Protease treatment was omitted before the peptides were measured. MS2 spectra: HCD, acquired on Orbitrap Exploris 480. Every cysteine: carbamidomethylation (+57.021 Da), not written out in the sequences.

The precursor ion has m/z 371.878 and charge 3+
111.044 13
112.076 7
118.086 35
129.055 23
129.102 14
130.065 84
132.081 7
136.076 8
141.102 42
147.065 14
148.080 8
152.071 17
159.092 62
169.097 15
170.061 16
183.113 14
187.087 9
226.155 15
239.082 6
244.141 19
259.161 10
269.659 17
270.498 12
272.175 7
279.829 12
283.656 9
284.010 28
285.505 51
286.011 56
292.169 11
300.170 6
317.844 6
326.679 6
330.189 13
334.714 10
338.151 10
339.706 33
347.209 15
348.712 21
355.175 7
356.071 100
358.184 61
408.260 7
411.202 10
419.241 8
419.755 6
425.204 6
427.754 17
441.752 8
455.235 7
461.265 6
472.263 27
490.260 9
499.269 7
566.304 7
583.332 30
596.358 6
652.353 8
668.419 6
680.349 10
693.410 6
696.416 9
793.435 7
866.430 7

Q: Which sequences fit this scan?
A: RSNPKIWNV, probability 99%

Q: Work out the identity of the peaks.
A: {"118.086": "y1", "159.092": "imm. W", "244.141": "b2", "283.656": "b5-NH3^2", "292.169": "b5^2", "330.189": "a3", "339.706": "b6-H2O^2", "348.712": "b6^2", "358.184": "b3", "441.752": "b7^2", "455.235": "b4", "490.260": "b8-NH3^2", "566.304": "b5-NH3", "583.332": "b5", "668.419": "a6", "696.416": "b6"}

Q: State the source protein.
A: Eukaryotic translation initiation factor 3 subunit L (EIF3L, Q9Y262), residues 216 to 224.

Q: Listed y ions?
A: y1.

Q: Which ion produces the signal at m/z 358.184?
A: What appears at m/z 358.184 is b3, namely the first 3 residues (RSN), charge 1+.